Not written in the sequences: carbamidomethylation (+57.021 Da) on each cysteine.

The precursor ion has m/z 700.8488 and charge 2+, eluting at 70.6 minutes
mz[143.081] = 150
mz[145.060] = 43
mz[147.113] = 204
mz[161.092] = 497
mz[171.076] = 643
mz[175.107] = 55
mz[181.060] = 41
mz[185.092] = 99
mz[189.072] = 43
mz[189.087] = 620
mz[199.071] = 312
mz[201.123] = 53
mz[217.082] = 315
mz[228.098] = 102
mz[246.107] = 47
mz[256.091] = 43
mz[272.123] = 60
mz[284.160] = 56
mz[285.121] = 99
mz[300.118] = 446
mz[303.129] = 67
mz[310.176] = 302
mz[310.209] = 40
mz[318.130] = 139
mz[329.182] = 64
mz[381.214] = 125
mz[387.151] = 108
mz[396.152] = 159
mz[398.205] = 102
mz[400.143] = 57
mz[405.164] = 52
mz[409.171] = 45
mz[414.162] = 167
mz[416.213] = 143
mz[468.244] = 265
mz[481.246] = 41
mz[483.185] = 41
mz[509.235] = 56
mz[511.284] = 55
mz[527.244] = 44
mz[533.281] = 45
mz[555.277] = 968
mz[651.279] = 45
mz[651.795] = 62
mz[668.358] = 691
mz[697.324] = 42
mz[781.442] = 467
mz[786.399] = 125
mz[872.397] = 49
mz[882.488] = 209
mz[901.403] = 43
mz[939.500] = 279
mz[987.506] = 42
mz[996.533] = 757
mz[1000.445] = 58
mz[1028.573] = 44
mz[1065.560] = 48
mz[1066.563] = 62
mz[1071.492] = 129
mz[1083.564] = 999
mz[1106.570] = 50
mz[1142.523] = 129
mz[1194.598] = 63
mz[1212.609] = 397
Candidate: TSESGGTLISSAYK
Assignment confidence: very strong, 99%
PTMs: none
Chemical formula: C59H97N15O24
Calculated monoisotopic mass: 1399.6831 Da
Bond coverage: 11 of 13
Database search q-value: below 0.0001
Peak identities:
145.06: SG internal
147.11: y1
161.09: a2
171.08: b2-H2O
189.09: b2
199.07: SE-H2O internal
201.12: IS internal
217.08: SE internal
228.10: SSA-H2O internal
246.11: SSA internal
300.12: b3-H2O
303.13: SGGT internal
310.18: y2
318.13: b3
329.18: GGTL internal
381.21: y3
387.15: b4-H2O
405.16: b4
409.17: SSAY internal
468.24: y4
533.28: y11-H2O²⁺
555.28: y5
668.36: y6
781.44: y7
882.49: y8
996.53: y10
1065.56: y11-H2O
1066.56: y11-H2O 13C
1083.56: y11
1194.60: y12-H2O
1212.61: y12

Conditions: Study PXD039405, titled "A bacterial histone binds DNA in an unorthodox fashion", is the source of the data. The sample: organism: Bdellovibrio bacteriovorus; material: cells; extract: whole cell extract; method: Q Exactive, HCD, 120 min gradient. The digesting enzyme was trypsin. Fragmented by HCD.